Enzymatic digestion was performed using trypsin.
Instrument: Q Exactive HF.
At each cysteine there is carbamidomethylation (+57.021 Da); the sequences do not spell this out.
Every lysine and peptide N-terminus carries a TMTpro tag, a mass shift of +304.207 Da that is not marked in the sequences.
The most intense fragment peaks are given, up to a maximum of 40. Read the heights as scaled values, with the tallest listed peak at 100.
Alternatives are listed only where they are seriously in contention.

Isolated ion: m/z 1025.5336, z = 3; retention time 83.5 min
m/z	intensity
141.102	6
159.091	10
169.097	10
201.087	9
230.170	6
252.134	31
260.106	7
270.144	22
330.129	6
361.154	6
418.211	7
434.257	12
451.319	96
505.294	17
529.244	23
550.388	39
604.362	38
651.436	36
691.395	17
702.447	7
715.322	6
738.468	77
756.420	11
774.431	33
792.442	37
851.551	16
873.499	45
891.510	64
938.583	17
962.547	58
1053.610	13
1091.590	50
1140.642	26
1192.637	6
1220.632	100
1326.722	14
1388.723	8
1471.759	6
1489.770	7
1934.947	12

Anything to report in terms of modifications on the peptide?
None to report.

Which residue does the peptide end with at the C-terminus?
Lysine [K].

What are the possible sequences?
EAVSTVAEEPATMQWSDSLSTVK
Probability correct: 99%
Also possible: -

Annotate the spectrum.
141.102 int PA-CO, 159.091 imm. W, 169.097 int PA, 201.087 int AE, 252.134 int PAT-H2O, 260.106 int MQ, 270.144 int PAT, 330.129 int AEE, 361.154 int TMQ, 434.257 b(1), 451.319 y(1), 505.294 b(2), 529.244 int PATMQ, 550.388 y(2), 604.362 b(3), 651.436 y(3), 691.395 b(4), 715.322 int PATMQW, 738.468 y(4), 774.431 b(5)-H2O, 792.442 b(5), 851.551 y(5), 873.499 b(6)-H2O, 891.510 b(6), 938.583 y(6), 962.547 b(7), 1053.610 y(7), 1091.590 b(8), 1140.642 y(8), 1192.637 a(9), 1220.632 b(9), 1326.722 y(9), 1388.723 b(11), 1471.759 b(12)-H2O, 1489.770 b(12), 1934.947 b(15)

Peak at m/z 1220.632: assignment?
Peak m/z 1220.632 -> b(9): the first 9 residues (EAVSTVAEE), charge 1+.

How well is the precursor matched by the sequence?
Theoretical m/z = 1025.5331, thus error = +0.5 ppm.